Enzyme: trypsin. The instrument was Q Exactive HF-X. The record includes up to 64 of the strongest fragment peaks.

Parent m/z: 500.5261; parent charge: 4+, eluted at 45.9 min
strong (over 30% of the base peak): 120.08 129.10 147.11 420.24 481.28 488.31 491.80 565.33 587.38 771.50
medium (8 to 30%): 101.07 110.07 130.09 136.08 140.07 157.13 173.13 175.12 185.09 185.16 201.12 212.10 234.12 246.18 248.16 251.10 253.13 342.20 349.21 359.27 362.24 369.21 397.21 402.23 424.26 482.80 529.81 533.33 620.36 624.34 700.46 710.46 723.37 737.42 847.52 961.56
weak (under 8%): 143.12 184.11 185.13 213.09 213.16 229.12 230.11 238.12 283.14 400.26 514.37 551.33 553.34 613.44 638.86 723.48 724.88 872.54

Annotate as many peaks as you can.
y(1) +K 147.11, y(2) +T 248.16, y(3) +T 349.21, y(4) +A 420.24, y(5) +L 533.33, y(6) +S 620.36, y(7) +C 723.37, b(6) 710.46, b(7) +H 847.52, b(7)^2+ 424.26, b(8) +N 961.56, b(8)^2+ 481.28, b(9)^2+ +P 529.81, b(10)^2+ +A 565.33, b(11)^2+ +F 638.86, y(1)-H2O 129.10, y(1)-NH3 130.09, y(4)-H2O 402.23, b(2)-NH3^2+ 120.08, b(13)-H2O^2+ 724.88, int(LA-CO) 157.13, int(SL-CO) 173.13, int(NP-CO) 184.11, int(LA) 185.13, int(SL) 201.12, int(NP) 212.10, int(VE) 229.12, int(NPA) 283.14, int(VEL) 342.20, imm(H) 110.07

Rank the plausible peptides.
{"VRVELLHNPAFCSLATTK": "99%"}

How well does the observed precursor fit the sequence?
From the calculated m/z, 500.5253, an error of +1.6 ppm follows.

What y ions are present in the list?
y1, y2, y3, y4, y5, y6 and y7.